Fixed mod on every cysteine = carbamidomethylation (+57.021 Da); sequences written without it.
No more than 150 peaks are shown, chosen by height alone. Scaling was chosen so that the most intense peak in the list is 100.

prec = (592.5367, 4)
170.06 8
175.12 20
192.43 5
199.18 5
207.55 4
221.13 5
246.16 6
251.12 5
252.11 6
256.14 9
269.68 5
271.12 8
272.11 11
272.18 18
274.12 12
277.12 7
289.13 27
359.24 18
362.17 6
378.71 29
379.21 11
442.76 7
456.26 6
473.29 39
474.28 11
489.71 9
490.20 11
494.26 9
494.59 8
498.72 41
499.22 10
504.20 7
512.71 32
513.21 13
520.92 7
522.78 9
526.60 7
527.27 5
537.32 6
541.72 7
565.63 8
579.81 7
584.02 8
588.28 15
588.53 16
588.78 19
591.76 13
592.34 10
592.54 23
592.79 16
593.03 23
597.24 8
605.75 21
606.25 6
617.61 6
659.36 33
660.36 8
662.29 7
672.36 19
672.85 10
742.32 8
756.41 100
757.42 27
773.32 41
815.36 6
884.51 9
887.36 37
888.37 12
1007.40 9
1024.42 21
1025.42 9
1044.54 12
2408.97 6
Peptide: ERWGEDNHWICKPWNLAR
Reliability: almost certain, 99%
PTMs: only the fixed ones; Matched intensity: 73%; Taxon: Homo sapiens; Measured neutral mass: 2366.118 Da; Residues the ladder does not order: E1-D6
Identified fragments: 175.12 -> y1+ | 246.16 -> y2+ | 252.11 -> internal-NH | 274.12 -> internal-IC | 289.13 -> internal-CK | 359.24 -> y3+ | 378.71 -> y6++ | 379.21 -> y6++ isotope | 442.76 -> y7++ | 456.26 -> y4-NH3+ | 473.29 -> y4+ | 494.26 -> y11+++ | 494.59 -> y11+++ isotope | 504.20 -> b8-NH3++ | 512.71 -> b8++ | 513.21 -> b8++ isotope | 522.78 -> y8++ | 588.28 -> parent-NH3++++ | 588.53 -> parent-NH3++++ isotope | 588.78 -> parent-NH3++++ 2nd isotope | 592.54 -> parent++++ | 592.79 -> parent++++ isotope | 593.03 -> parent++++ 2nd isotope | 597.24 -> b9-NH3++ | 605.75 -> b9++ | 606.25 -> b9++ isotope | 659.36 -> y5+ | 660.36 -> y5+ isotope | 662.29 -> b10++ | 672.36 -> y10++ | 742.32 -> b11++ | 756.41 -> y6+ | 757.42 -> y6+ isotope | 773.32 -> b6+ | 884.51 -> y7+ | 887.36 -> b7+ | 888.37 -> b7+ isotope | 1007.40 -> b8-NH3+ | 1024.42 -> b8+ | 1025.42 -> b8+ isotope | 1044.54 -> y8+

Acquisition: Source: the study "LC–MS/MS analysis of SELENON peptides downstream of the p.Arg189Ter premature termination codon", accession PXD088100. Sample species: Homo sapiens. Conditions of this sample: strain: HEK293; material: cultured cells; genotype: expressing SELENON R189* nonsense variant (FLAG-tagged); treatment: sodium selenite; dose: 1 µM; extract: FLAG immunoprecipitation, gel-separated. enzyme=trypsin. The measurements used Q Exactive as the mass spectrometer and HCD for fragmentation.